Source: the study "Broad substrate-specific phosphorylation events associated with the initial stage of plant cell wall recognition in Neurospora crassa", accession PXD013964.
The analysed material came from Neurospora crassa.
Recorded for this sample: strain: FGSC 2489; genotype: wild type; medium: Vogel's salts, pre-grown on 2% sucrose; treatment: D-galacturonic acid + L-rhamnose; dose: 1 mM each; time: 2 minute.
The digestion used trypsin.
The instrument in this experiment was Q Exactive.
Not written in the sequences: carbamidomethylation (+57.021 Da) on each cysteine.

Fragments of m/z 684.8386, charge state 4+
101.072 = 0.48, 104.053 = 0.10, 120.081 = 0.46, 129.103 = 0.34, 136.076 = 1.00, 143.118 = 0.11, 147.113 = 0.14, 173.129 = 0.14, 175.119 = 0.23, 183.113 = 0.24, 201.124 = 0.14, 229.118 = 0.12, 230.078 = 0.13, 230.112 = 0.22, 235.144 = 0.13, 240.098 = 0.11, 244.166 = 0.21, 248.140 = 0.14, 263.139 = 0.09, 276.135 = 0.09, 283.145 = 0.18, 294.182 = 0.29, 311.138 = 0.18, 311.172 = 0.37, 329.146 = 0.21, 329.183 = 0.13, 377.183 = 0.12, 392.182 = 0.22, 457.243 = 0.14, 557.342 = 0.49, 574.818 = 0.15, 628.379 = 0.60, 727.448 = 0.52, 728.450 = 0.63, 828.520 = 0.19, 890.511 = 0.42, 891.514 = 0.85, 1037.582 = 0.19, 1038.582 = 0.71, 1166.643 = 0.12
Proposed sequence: EGFYQGIMNYGDFKGEKVETAKPK
Estimated probability: 60%
Precursor neutral mass: 2735.325 Da
Interpreted peaks:
- y1, 147.113
- y2, 244.166
- y1-H2O, 129.103
- imm. Q, 101.072
- imm. M, 104.053
- imm. F, 120.081
- imm. Y, 136.076